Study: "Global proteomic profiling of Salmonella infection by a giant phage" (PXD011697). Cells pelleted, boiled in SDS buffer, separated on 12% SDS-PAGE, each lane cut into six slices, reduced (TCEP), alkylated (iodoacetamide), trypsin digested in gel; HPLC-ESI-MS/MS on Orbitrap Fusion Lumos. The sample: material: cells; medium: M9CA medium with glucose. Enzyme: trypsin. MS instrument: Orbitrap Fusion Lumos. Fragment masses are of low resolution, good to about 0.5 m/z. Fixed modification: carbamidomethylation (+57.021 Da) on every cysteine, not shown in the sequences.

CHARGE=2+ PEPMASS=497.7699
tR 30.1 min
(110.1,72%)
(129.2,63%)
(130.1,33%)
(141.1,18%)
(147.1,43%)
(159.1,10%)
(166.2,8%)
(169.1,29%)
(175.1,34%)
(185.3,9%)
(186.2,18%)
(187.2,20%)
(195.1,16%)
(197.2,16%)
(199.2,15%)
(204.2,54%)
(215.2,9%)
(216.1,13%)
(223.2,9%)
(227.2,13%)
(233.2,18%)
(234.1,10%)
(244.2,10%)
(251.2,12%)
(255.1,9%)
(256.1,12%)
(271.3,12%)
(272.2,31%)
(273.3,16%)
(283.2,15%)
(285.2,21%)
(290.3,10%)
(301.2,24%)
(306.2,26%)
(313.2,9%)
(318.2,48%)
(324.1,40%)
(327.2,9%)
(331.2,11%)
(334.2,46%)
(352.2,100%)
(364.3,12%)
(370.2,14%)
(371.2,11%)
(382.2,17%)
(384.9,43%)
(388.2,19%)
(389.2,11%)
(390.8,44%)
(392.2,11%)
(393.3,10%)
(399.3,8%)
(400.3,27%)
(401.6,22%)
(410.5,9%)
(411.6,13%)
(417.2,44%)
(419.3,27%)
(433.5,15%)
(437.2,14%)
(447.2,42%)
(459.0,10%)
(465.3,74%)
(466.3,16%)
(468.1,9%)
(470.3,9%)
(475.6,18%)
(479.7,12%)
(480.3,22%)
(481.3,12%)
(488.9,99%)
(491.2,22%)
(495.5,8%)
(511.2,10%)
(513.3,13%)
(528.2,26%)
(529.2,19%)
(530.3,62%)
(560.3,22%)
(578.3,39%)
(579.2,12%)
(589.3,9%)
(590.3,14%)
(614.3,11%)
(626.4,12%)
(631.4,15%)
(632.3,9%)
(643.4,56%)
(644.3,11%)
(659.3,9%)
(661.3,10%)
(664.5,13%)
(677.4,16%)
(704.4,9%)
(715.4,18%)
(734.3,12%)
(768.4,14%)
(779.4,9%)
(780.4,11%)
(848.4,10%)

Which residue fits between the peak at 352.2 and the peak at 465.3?
The gap comes to 113.1. The residue that fits is leucine or isoleucine (L/I), residue mass 113.1.

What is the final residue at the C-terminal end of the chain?
That is lysine (K).

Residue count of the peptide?
Residue count: 9.

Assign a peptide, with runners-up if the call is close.
(ac)-DGHLIVNGK - fairly high

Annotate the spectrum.
y1: 147.1
y2: 204.2
y3: 318.2
y4: 417.2
y5: 530.3
y6: 643.4
y7 2+: 390.8
b2: 215.2
b3: 352.2
b4: 465.3
b5: 578.3
b6: 677.4
b8: 848.4
y1-H2O: 129.2
y3-NH3: 301.2
y4-NH3: 400.3
y5-NH3: 513.3
y6-NH3: 626.4
b3-H2O: 334.2
b4-H2O: 447.2
b5-H2O: 560.3
a3: 324.1
a2 or y2-NH3: 187.2
p-H2O 2+: 488.9
imm. H: 110.1
b4 iso1: 466.3
b5 iso1: 579.2
y6 iso1: 644.3

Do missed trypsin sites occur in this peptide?
Zero missed sites.

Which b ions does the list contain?
b2, b3, b4, b5, b6 and b8.

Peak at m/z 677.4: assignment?
m/z 677.4 is assigned as b6, that is, the first 6 residues (DGHLIV), charge 1+.